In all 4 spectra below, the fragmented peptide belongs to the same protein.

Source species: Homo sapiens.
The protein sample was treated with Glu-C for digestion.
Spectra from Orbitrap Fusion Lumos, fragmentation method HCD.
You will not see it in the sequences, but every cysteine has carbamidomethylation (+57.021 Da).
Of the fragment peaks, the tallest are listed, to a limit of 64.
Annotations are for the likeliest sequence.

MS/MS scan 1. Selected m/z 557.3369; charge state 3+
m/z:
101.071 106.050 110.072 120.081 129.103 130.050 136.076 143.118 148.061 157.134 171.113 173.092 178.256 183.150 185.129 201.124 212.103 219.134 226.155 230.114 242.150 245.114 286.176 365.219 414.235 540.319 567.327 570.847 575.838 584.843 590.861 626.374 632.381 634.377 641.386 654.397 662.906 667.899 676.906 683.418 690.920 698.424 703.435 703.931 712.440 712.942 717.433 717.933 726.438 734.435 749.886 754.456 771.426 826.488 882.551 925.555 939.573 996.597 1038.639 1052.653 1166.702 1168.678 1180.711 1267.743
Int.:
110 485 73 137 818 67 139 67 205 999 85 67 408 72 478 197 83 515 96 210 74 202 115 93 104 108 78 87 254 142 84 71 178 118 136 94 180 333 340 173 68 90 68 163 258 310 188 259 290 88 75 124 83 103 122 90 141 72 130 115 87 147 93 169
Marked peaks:
m/z 106.050: y1 +S
m/z 219.134: y2 +L
m/z 185.129: b2 +AI
m/z 286.176: b3 +T
m/z 414.235: b4 +Q
m/z 683.418: b6 +IR
m/z 754.456: b7 +A
m/z 882.551: b8 +K
m/z 939.573: b9 +G
m/z 1052.653: b10 +L
m/z 1180.711: b11 +Q
m/z 590.861: b11^2+
m/z 641.386: b12^2+ +T
m/z 676.906: b13^2+ +A
m/z 726.438: b14^2+ +V
m/z 201.124: y2-H2O
m/z 771.426: y8-NH3
m/z 734.435: y14-H2O^2+
m/z 632.381: b12-H2O^2+
m/z 667.899: b13-H2O^2+
m/z 717.433: b14-H2O^2+
m/z 717.933: b14-NH3^2+
m/z 157.134: a2
m/z 143.118: internal GL-CO
m/z 171.113: internal GL
m/z 173.092: internal TA
m/z 212.103: internal TQ-H2O
m/z 230.114: internal TQ
m/z 242.150: internal QI
m/z 101.071: imm(Q)
Suggested sequence: AITQIRAKGLQTAVLS, 99%

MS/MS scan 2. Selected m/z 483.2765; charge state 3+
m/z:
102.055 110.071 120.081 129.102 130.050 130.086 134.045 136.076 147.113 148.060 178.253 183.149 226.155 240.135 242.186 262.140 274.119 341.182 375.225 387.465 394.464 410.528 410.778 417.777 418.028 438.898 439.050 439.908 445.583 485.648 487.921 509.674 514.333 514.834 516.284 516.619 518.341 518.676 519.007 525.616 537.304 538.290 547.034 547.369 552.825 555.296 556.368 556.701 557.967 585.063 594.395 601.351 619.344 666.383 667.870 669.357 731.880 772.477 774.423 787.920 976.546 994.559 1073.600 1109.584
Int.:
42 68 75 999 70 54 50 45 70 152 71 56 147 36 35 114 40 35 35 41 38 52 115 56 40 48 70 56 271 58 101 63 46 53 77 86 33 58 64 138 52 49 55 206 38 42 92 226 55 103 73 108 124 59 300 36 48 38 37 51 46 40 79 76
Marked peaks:
m/z 134.045: y1 +D
m/z 262.140: y2 +K
m/z 375.225: y3 +L
m/z 538.290: y4 +Y
m/z 666.383: y5 +K
m/z 994.559: y8 +SLQ
m/z 1109.584: y9 +D
m/z 555.296: y9^2+
m/z 619.344: y10^2+ +K
m/z 667.870: y11^2+ +P
m/z 445.583: y11^3+
m/z 1073.600: b9
m/z 537.304: b9^2+
m/z 976.546: y8-H2O
m/z 183.149: a2
m/z 341.182: internal PKD
m/z 669.357: internal PKDSLQ
m/z 136.076: imm(Y)
Suggested sequence: IPKDSLQKYLKD, 99%

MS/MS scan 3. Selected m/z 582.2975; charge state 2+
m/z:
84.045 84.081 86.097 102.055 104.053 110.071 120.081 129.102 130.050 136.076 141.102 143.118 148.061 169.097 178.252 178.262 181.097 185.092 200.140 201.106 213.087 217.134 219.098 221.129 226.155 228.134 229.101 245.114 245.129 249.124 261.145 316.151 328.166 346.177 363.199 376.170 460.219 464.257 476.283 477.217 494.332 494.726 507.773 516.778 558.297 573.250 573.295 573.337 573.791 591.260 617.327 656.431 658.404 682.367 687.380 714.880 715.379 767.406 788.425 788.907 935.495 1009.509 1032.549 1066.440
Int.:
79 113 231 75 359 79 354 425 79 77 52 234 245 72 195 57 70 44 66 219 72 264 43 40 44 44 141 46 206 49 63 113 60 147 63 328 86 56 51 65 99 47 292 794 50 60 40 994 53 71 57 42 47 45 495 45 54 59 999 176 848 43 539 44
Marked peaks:
m/z 363.199: y3 +TRS
m/z 476.283: y4 +L
m/z 573.337: y5 +P
m/z 687.380: y6 +N
m/z 788.425: y7 +T
m/z 935.495: y8 +F
m/z 1032.549: y9 +P
m/z 516.778: y9^2+
m/z 229.101: b2 +MP
m/z 376.170: b3 +F
m/z 477.217: b4 +T
m/z 591.260: b5 +N
m/z 346.177: y3-NH3
m/z 507.773: y9-H2O^2+
m/z 573.250: b5-H2O
m/z 201.106: a2
m/z 573.295: prec-H2O^2+
m/z 217.134: internal PF-CO
m/z 221.129: internal FT-CO
m/z 245.129: internal PF
m/z 249.124: internal FT
m/z 460.219: internal PFTN
m/z 86.097: imm(L/I)
m/z 104.053: imm(M)
m/z 120.081: imm(F)
m/z 573.791: prec-H2O^2+ isotope
Suggested sequence: MPFTNPLTRS, 99%

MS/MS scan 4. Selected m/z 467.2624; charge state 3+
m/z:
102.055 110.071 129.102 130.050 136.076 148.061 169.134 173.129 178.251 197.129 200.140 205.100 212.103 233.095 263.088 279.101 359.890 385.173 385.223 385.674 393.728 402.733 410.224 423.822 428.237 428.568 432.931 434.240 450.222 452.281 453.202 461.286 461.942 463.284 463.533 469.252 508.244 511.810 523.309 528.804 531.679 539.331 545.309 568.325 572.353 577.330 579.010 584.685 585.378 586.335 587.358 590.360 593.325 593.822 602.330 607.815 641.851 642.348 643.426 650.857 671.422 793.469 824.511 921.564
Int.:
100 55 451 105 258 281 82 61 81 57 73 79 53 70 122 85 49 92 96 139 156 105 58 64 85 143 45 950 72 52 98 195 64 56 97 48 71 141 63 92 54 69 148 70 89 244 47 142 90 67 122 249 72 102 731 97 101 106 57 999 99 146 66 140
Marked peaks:
m/z 148.061: y1 +E
m/z 279.101: y2 +M
m/z 508.244: y4 +KT
m/z 545.309: y9^2+
m/z 602.330: y10^2+ +N
m/z 650.857: y11^2+ +P
m/z 434.240: y11^3+
m/z 197.129: b2 +VP
m/z 568.325: b5 +NTR
m/z 130.050: y1-H2O
m/z 593.325: y10-H2O^2+
m/z 593.822: y10-NH3^2+
m/z 641.851: y11-H2O^2+
m/z 642.348: y11-NH3^2+
m/z 169.134: a2
m/z 469.252: internal PNTR
m/z 102.055: imm(E)
Suggested sequence: VPNTRPVKKTME, 99%

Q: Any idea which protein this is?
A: Acyl-CoA dehydrogenase family member 10 (ACAD10, Q6JQN1).

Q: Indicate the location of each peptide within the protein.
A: AITQIRAKGLQTAVLS (141-156), VPNTRPVKKTME (253-264), IPKDSLQKYLKD (265-276), MPFTNPLTRS (608-617).

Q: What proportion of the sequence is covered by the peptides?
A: The protein has 1059 residues and they cover 50 of them (5%).